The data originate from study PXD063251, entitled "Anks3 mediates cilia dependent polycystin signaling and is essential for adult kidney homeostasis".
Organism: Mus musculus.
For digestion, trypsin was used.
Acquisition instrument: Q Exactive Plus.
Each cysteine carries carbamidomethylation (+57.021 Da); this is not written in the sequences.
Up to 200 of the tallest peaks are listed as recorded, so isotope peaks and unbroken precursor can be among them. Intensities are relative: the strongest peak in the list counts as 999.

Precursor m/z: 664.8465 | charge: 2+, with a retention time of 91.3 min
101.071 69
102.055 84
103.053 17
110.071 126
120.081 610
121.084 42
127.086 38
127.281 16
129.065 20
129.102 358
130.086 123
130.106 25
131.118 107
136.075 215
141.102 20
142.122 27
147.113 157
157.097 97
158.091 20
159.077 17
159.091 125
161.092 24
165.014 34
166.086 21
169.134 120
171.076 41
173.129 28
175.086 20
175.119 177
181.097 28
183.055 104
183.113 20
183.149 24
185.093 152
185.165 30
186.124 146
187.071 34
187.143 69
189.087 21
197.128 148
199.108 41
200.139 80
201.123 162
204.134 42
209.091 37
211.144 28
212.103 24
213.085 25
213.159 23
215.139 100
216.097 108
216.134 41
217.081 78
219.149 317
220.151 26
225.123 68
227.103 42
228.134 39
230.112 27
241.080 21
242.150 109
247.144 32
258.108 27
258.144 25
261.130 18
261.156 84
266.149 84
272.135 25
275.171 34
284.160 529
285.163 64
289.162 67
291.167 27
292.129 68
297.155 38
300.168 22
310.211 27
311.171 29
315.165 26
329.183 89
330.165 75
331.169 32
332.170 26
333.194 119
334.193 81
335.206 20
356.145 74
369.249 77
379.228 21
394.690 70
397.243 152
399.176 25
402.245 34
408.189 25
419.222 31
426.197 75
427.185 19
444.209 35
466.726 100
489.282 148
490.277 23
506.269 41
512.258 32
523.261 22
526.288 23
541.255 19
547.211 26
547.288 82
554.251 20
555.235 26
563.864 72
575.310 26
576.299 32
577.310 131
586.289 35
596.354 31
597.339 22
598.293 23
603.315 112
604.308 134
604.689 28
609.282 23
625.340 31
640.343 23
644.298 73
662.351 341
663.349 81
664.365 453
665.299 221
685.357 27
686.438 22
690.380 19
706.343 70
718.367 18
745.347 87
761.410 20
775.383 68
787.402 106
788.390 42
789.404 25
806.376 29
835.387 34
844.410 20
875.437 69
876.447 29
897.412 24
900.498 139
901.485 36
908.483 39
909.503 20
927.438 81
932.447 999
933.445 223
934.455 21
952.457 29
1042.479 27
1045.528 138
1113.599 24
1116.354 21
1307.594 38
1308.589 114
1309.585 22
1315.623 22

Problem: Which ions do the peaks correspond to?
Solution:
102.055	immonium E
120.081	immonium F
121.084	immonium F isotope
157.097	a2
158.091	y1-17
175.119	y1
185.093	b2
266.149	b3-18
284.160	b3
285.163	b3 isotope
310.211	PVL internal
356.145	PEE internal
369.249	a4
379.228	b4-18
397.243	b4
466.726	y8^2
506.269	y4
523.261	y9^2
577.310	y5
706.343	y6
835.387	y7
932.447	y8
933.445	y8 isotope
934.455	y8 2nd isotope
1045.528	y9

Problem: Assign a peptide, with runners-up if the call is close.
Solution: SPVLPEEAPFSR (prob. 99%)
Probably co-isolated: LTNVLFNHLEK [z=2] - y1 147.113, b2 215.139, b3 329.183, y5 640.343, y6 787.402, y7 900.498, y9 1113.599